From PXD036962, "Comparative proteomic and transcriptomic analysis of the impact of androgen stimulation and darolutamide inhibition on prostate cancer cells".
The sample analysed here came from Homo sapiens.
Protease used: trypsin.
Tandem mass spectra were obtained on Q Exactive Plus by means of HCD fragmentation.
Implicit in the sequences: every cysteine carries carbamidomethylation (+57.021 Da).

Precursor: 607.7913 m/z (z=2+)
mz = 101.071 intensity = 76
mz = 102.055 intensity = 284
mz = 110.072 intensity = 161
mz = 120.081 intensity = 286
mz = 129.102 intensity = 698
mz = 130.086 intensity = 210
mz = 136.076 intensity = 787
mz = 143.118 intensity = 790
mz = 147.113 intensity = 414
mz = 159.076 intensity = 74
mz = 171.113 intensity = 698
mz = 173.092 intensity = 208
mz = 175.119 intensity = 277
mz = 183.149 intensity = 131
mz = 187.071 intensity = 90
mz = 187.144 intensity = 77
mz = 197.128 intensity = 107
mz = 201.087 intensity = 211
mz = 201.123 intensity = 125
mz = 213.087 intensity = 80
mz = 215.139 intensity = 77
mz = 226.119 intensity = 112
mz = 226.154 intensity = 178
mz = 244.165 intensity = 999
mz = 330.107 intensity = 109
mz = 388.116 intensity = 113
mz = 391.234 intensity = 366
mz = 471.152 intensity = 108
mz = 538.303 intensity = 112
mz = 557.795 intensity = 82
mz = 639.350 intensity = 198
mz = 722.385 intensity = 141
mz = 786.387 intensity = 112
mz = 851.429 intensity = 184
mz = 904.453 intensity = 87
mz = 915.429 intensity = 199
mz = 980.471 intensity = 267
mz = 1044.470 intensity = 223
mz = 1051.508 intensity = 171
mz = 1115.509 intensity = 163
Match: VAEEM[+15.9949]TFFPK - 0.99
Modifications: oxidation on M5; Elemental formula: C56H83N11O17S; Share of listed intensity explained: 73%; Bond coverage: 9 of 9; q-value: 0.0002; Protein match: Torsin-1A (TOR1A, O14656); Residues: 300-309; Order not shown by the fragments: none
Labelled peaks:
102.055 → imm. E
120.081 → imm. F
129.102 → y1-H2O
130.086 → y1-NH3
143.118 → a2
147.113 → y1
171.113 → b2
173.092 → int(AE-CO)
201.087 → int(AE)
226.154 → y2-H2O
244.165 → y2
391.234 → y3
538.303 → y4
639.350 → y5
722.385 → y6-CH4SO
786.387 → y6
851.429 → y7-CH4SO
915.429 → y7
980.471 → y8-CH4SO
1044.470 → y8
1051.508 → y9-CH4SO
1115.509 → y9